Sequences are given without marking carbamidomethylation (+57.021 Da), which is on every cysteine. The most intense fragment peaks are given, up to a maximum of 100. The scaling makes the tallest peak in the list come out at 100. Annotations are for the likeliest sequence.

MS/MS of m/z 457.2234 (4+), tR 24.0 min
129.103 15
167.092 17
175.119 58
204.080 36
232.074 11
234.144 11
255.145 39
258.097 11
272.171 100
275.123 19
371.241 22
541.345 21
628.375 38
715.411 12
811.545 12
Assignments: y1 = 175.119 | y2 = 272.171 | y7 = 715.411 | y2-17 = 255.145
Leading candidate: KDGGDFDQFTGATITPR
Confidence in the match: 60%
Neutral mass: 1824.864 Da

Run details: Protein cleavage by trypsin. The data come from Q Exactive HF.